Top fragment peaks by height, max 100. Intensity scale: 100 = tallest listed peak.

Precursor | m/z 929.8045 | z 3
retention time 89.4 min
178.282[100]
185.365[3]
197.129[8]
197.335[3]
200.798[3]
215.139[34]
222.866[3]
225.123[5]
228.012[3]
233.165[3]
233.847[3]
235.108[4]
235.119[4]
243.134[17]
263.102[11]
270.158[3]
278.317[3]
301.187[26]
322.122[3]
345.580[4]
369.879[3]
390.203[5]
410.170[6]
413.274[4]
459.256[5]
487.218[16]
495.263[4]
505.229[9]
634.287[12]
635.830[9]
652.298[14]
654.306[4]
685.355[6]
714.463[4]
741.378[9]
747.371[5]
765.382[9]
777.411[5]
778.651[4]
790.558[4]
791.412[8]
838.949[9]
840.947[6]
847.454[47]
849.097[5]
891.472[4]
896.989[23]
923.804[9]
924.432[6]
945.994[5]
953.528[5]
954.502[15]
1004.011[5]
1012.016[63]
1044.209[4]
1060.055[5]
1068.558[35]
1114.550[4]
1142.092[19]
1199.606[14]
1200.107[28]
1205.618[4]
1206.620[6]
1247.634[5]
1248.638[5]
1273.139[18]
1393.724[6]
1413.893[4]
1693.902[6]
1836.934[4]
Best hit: EIFDFIDDVPNLVRPANFPEGTPGK
How sure: confident, 99%
Mods: none
Chemical formula: C128H191N31O39
Theoretical neutral mass: 2786.3915 Da
Mass error: +0.0 ppm
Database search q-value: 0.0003
Protein match: 2',3'-cyclic-nucleotide 2'-phosphodiesterase (ymdB, O31775)
Residues: 74-98
Taxon: Bacillus subtilis
Neutral mass: 2786.392 Da
Order not shown by the fragments: E1-I2, P10-V13, P15-F18, P19-E20, G21-T22, P23-K25
Peaks accounted for:
- y3+, 301.19
- y5+, 459.26
- y7+, 685.36
- y11+, 1114.55
- y12++, 635.83
- y16+, 1693.90
- y16++, 847.45
- y17++, 896.99
- y18++, 954.50
- y19++, 1012.02
- y20++, 1068.56
- y21++, 1142.09
- y22++, 1199.61
- y23++, 1273.14
- y23+++, 849.10
- b2+, 243.13
- b3+, 390.20
- b4+, 505.23
- b5+, 652.30
- b6+, 765.38
- y16-NH3++, 838.95
- y18-NH3++, 945.99
- b2-H2O+, 225.12
- b4-H2O+, 487.22
- b5-H2O+, 634.29
- b6-H2O+, 747.37
- a2+, 215.14
- prec-H2O+++, 923.80
- VP internal, 197.13
- FD-CO internal, 235.11
- FD internal, 263.10
- FDF internal, 410.17
- y22++ M+1, 1200.11

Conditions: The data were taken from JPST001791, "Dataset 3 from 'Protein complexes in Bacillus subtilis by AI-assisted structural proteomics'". Organism of origin: Bacillus subtilis subsp. subtilis str. 168. Recorded for this sample: strain: 168; material: cells, soluble proteome; treatment: in-cell crosslinking with DSSO; extract: crosslinked peptides enriched by cation exchange and size exclusion chromatography. Peptides were generated by digestion with trypsin. Recorded on Orbitrap Fusion Lumos.